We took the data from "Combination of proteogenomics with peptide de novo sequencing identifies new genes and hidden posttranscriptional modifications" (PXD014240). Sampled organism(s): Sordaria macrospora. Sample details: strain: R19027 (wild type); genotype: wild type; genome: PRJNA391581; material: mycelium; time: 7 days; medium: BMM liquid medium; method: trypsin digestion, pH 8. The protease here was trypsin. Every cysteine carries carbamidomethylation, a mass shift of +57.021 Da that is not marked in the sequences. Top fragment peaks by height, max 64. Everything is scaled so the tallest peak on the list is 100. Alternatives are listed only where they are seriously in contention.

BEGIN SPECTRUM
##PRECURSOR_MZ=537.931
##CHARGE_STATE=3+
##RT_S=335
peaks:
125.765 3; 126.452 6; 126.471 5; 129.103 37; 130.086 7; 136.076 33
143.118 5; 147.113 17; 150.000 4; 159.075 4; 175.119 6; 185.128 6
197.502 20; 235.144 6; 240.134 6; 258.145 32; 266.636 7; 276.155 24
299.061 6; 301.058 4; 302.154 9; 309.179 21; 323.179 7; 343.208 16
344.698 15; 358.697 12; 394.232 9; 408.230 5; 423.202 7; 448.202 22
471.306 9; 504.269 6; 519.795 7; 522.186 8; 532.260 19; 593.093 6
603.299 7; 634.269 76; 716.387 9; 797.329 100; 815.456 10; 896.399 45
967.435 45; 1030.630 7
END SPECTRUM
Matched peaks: 797.33: y7; 634.27: y6; 967.44: y9; 896.40: y8; 129.10: y1-H2O; 136.08: immonium Y; 258.15: y2-H2O; 276.16: y2; 448.20: y4; 532.26: b4; 147.11: y1; 358.70: b6^2; 815.46: b7; 716.39: b6; 130.09: y1-NH3; 323.18: b5^2; 266.64: b4^2; 504.27: a4; 185.13: internal-IA; 408.23: b7^2
Best match: HKEHIAVYGEGN[+0.9840]EK, very strong, 98%
Intensity explained: 72%
Protein's organism: Sordaria macrospora
Neutral mass: 1610.771 Da
Residues whose order the peaks leave open: H1-H4, G9-E10, G11-N12